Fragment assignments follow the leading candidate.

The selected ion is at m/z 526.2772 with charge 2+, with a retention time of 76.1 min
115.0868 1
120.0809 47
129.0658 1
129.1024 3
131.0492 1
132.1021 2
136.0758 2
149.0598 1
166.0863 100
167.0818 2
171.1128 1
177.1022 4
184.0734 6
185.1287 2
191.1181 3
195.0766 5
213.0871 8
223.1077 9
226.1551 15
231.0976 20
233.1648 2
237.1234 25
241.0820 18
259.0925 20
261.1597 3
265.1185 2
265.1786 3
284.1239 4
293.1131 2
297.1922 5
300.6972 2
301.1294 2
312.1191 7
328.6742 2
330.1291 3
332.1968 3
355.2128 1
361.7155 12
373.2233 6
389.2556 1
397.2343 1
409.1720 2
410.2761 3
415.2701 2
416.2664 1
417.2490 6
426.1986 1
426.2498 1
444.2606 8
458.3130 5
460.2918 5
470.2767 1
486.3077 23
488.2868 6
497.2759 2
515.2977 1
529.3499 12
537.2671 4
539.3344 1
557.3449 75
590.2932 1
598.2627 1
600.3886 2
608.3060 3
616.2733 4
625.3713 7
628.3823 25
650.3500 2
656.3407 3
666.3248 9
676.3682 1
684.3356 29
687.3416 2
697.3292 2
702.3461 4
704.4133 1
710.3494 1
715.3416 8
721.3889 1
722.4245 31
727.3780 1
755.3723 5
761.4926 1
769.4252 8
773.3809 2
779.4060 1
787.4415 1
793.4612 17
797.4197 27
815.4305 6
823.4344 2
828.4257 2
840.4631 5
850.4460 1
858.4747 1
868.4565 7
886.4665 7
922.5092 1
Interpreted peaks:
imm. F	120.0809
y1	166.0863
LA internal	185.1287
PK internal	226.1551
a2	231.0976
FL-CO internal	233.1648
y2	237.1234
b2-H2O	241.0820
b2	259.0925
FL internal	261.1597
APK internal	297.1922
b3-H2O	312.1191
b3	330.1291
y3-H2O	332.1968
y6++	361.7155
PKF internal	373.2233
KFL internal	389.2556
y7++	397.2343
b4-H2O	409.1720
APKF internal	444.2606
KFLA internal	460.2918
PKFL internal	486.3077
y4	497.2759
b5-H2O	537.2671
PKFLA internal	557.3449
y5	625.3713
b6-H2O	684.3356
b6	702.3461
y6	722.4245
y7	793.4612
b7-H2O	797.4197
b7	815.4305
a8	858.4747
b8-H2O	868.4565
b8	886.4665
y8	922.5092
Top hit: EEAPKFLAF
Estimated confidence: 99%
Elemental formula: C51H74N10O14
Calculated monoisotopic mass: 1050.5386 Da
Precursor mass error: +1.2 ppm
Share of listed intensity explained: 73%
Organism: Homo sapiens
Neutral mass: 1050.540 Da
Stretches of unproven order: none

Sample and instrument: The sample comes from Homo sapiens. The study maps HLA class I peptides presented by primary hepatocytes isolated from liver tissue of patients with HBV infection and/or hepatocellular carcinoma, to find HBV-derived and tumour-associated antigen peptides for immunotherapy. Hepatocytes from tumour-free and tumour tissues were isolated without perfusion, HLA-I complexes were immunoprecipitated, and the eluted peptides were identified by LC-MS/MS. No digest: the peptides were measured without adding a protease. Run on Orbitrap Fusion Lumos, fragmented with HCD.